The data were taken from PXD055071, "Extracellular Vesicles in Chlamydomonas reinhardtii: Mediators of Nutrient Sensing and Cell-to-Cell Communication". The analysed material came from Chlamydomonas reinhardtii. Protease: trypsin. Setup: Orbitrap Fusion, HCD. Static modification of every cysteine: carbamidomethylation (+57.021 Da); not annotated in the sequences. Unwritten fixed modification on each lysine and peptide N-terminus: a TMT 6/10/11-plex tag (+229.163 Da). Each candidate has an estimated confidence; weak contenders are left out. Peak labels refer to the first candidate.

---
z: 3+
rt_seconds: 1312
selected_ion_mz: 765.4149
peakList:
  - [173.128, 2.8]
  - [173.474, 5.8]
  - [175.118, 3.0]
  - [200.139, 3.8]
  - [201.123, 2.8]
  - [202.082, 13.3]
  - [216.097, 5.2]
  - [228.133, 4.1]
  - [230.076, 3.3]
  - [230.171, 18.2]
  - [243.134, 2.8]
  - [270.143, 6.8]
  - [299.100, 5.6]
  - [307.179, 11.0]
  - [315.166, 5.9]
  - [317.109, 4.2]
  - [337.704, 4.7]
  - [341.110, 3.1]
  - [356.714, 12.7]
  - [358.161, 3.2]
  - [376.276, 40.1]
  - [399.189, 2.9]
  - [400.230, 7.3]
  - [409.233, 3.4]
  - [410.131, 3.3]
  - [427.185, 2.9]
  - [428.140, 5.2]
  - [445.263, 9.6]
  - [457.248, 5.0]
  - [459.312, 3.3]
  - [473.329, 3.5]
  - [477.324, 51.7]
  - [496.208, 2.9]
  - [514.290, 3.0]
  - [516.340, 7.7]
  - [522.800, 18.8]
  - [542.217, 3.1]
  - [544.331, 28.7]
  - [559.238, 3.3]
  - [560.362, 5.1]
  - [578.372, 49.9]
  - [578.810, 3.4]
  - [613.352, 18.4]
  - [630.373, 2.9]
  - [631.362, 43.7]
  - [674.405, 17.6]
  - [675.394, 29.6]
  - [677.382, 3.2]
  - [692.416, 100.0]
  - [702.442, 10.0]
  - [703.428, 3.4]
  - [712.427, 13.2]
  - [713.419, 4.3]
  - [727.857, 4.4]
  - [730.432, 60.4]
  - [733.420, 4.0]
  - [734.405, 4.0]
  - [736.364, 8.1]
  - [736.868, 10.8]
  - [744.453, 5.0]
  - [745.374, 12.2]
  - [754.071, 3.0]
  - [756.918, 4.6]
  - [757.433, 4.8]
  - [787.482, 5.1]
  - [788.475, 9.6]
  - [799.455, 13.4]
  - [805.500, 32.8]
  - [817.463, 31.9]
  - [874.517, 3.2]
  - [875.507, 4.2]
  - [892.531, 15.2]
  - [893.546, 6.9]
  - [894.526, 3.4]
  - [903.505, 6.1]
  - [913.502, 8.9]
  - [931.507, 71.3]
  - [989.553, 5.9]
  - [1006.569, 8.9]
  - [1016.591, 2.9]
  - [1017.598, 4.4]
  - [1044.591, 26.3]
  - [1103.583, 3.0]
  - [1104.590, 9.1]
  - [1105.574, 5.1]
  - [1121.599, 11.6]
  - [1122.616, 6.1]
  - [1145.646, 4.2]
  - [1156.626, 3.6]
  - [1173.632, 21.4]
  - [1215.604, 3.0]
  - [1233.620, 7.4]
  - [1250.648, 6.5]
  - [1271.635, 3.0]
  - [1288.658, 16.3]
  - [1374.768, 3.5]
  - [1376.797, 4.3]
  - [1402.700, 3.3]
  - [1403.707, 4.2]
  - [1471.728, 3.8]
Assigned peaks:
376.28: y1+ +K
477.32: y2+ +T
578.37: y3+ +T
692.42: y4+ +N
805.50: y5+ +L
892.53: y6+ +S
1006.57: y7+ +N
1121.60: y8+ +D
1250.65: y9+ +E
445.26: b2+ +TN
544.33: b3+ +V
631.36: b4+ +S
730.43: b5+ +V
817.46: b6+ +S
931.51: b7+ +N
1044.59: b8+ +L
1173.63: b9+ +E
1288.66: b10+ +D
1402.70: b11+ +N
459.31: y2-H2O+
560.36: y3-H2O+
674.41: y4-H2O+
675.39: y4-NH3+
337.70: y4-H2O++
787.48: y5-H2O+
788.48: y5-NH3+
874.52: y6-H2O+
875.51: y6-NH3+
989.55: y7-NH3+
1103.58: y8-H2O+
1233.62: y9-NH3+
613.35: b4-H2O+
712.43: b5-H2O+
799.46: b6-H2O+
913.50: b7-H2O+
1271.64: b10-NH3+
1471.73: b12-H2O+
516.34: a3+
903.51: a7+
1016.59: a8+
173.13: internal-SL-CO
200.14: internal-NL-CO
201.12: internal-SL
202.08: internal-SN
216.10: internal-NT
228.13: internal-NL
230.08: internal-DN
243.13: internal-LE
299.10: internal-DNS-H2O
315.17: internal-SNL
317.11: internal-DNS
358.16: internal-LED
230.17: whole tag
1403.71: b11+ isotope
Plausible peptides: {"TNVSVSNLEDNSLNTTK": "firm, 99%"}
Chemical formula: C90[13C]8H166N24[15N]2O36
Monoisotopic mass: 2293.2167 Da
Mass error: +2.7 ppm
Backbone bonds with an ion: 15 of 16
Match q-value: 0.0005
Protein's organism: Chlamydomonas reinhardtii
Observed mass: 2293.223 Da